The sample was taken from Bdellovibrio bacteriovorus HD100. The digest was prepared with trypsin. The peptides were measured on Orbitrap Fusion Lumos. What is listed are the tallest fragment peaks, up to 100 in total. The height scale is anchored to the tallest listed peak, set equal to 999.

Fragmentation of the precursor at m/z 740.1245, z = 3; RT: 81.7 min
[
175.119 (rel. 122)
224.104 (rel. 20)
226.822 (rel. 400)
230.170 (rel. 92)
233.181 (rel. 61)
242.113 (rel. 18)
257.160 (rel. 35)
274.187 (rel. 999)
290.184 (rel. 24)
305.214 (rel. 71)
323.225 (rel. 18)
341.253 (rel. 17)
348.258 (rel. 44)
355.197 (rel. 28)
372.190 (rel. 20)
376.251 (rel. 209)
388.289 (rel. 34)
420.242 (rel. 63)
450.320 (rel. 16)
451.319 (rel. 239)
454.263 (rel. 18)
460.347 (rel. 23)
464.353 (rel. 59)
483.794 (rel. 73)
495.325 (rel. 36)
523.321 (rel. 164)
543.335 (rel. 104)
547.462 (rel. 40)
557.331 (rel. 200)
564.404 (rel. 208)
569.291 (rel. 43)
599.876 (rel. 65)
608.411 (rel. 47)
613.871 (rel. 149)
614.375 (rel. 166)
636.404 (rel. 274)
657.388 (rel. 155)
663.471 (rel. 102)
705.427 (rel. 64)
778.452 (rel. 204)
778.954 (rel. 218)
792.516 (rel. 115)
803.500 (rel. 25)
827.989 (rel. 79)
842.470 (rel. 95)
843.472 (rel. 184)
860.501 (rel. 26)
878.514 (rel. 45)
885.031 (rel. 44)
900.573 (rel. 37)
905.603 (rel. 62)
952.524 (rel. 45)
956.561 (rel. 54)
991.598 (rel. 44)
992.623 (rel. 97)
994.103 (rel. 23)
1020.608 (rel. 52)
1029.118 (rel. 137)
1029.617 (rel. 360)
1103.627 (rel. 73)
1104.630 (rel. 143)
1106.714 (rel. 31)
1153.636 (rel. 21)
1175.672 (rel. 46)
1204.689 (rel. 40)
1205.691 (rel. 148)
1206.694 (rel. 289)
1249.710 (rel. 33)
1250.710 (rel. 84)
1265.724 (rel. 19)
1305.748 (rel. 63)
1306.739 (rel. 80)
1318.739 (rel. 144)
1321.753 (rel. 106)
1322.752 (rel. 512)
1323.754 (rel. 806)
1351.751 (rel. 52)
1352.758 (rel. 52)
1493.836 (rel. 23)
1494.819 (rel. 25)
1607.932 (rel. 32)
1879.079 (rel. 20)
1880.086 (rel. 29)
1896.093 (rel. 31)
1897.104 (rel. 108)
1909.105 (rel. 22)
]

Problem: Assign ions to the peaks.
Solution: y(1) (451.319) | y(2) (564.404) | y(3) (663.471) | y(4) (792.516) | y(5) (905.603) | y(6) (992.623) | b(1) (420.242) | b(3) 2+ (483.794) | b(4) 2+ (557.331) | b(5) 2+ (613.871) | b(6) 2+ (657.388) | b(8) 2+ (778.452) | b(9) 2+ (827.989) | cleaved tag (305.214) | b(5) 2+ isotope (614.375) | b(8) 2+ isotope (778.954)

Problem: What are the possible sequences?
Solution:
* [TMTpro]-DK[TMTpro]NFISLEVLK[TMTpro] [99%]

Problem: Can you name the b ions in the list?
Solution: b1, b3, b4, b5, b6, b8 and b9.

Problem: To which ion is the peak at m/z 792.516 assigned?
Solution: The ion at m/z 792.516 is y(4), corresponding to the last 4 residues (EVLK), charge 1+.

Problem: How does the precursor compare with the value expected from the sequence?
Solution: Taking 740.1258 as the calculated m/z, the error equals -1.7 ppm.

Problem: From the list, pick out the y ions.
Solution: y1, y2, y3, y4, y5 and y6.